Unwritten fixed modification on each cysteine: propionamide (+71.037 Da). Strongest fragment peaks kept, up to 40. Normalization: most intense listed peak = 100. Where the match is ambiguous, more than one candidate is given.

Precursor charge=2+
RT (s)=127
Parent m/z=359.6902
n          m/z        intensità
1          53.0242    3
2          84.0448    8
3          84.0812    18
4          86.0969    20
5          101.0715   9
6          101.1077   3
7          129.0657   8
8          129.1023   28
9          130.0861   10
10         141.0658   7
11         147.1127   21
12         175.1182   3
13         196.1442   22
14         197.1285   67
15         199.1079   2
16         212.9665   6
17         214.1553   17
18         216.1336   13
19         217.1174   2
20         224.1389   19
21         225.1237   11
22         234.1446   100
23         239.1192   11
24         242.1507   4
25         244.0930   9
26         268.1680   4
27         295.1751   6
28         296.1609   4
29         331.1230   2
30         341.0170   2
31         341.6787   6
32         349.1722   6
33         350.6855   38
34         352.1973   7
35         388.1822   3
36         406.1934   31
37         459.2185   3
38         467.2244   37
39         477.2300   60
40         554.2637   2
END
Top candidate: QLAGDSK
Chance of being right: 0.98
Modifications: none; Formula: C29H51N9O12; Bonds covered: 5 of 6; Organism: Bos taurus; Order taken from the database: Q1-L2
Assigned peaks: 147.11 y1 +K, 234.14 y2 +S, 349.17 y3 +D, 406.19 y4 +G, 477.23 y5 +A, 239.12 y5^2+, 242.15 b2 +QL, 129.10 y1-18, 130.09 y1-17, 216.13 y2-18, 217.12 y2-17, 388.18 y4-18, 459.22 y5-18, 224.14 b2-18, 225.12 b2-17, 295.18 b3-18, 296.16 b3-17, 352.20 b4-18, 467.22 b5-18, 101.07 a1, 214.16 a2, 350.69 p-18^2+, 129.07 int AG, 244.09 int AGD, 331.12 int AGDS, 84.04 Q-17 immonium, 84.08 K-17 immonium, 86.10 L/I immonium, 101.11 K immonium

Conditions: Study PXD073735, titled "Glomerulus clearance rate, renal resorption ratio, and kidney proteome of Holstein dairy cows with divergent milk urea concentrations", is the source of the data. The sample was prepared from Bos taurus. Sample details: strain: German Holstein; material: kidney cortex and medulla; medium: total mixed ration, 15% crude protein. The proteins were cleaved with trypsin. Analysis was carried out on Q Exactive HF.